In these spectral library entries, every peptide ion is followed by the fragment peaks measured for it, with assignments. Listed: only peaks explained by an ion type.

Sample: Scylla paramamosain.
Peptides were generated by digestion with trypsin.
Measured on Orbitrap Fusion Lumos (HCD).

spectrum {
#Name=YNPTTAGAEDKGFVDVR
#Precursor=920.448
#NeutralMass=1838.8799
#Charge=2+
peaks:
101.071|2% AG-CO internal
129.066|3% AG internal
136.076|28% Imm-Y
145.097|3% TA-CO internal
155.082|3% TA-H2O internal
158.092|5% y1-NH3+
171.113|10% PT-CO internal
173.092|5% TA internal
175.119|25% y1+
181.097|13% PT-H2O internal
199.108|7% PT internal
205.097|2% GF internal
212.103|6% NP internal
230.113|4% TAG internal
244.129|3% DK internal
250.118|4% a2+
257.161|7% y2-NH3+
261.087|6% b2-NH3+
274.187|100% y2+
278.113|17% b2+
282.145|16% PTT-H2O internal
300.155|4% PTT internal
358.140|2% b3-NH3+
389.214|4% y3+
692.372|8% y6+
820.467|25% y7+
935.494|6% y8+
1064.538|4% y9+
1065.541|5% y9+ isotope
1135.568|3% y10+
1192.595|10% y11+
1193.600|15% y11+ isotope
1263.633|6% y12+
1364.678|4% y13+
}
Certainty: 0.99

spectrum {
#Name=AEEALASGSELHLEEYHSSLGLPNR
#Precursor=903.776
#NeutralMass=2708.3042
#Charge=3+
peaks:
102.055|15% Imm-E
110.071|44% Imm-H
157.134|8% AL-CO internal
173.092|57% a2+
175.119|13% y1+
183.077|5% b2-H2O+
185.129|11% AL internal
201.087|100% b2+
212.103|5% PN internal
223.156|13% LH-CO internal
232.093|4% SGS internal
241.082|6% EE-H2O internal
251.151|21% LH internal
256.166|4% ALA internal
259.093|10% EE internal
272.136|6% y2-NH3+
296.161|6% EAL-H2O internal
301.130|4% YH internal
312.119|13% b3-H2O+
314.172|7% EAL internal
330.130|45% b3+
361.136|4% SGSE internal
362.183|8% ELH-H2O internal
369.189|22% y3-NH3+
380.194|8% ELH internal
386.215|25% y3+
401.167|16% b4+
499.299|5% y4+
509.236|7% HLEE internal
556.321|15% y5+
669.405|8% y6+
756.437|15% y7+
826.409|4% y14++
843.469|31% y8+
980.529|24% y9+
1143.593|20% y10+
1272.636|17% y11+
1383.668|6% y12-H2O+
1401.678|30% y12+
1514.763|24% y13+
1651.822|10% y14+
}
Certainty: 0.99

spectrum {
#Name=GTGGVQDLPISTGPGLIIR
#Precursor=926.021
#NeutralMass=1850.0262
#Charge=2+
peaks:
101.071|14% Imm-Q
158.092|12% y1-NH3+
159.077|13% b2+
175.119|56% y1+
198.087|13% b3-H2O+
212.103|13% GPG internal
214.119|11% GGV internal
216.098|21% b3+
255.109|14% b4-H2O+
268.166|15% PGL internal
273.119|19% b4+
288.203|12% y2+
325.187|12% GPGL internal
343.161|9% VQD internal
354.177|17% b5-H2O+
381.250|14% PGLI internal
725.466|20% y7+
826.513|11% y8+
913.546|19% y9+
1123.684|100% y11+
1236.765|12% y12+
}
Certainty: 0.99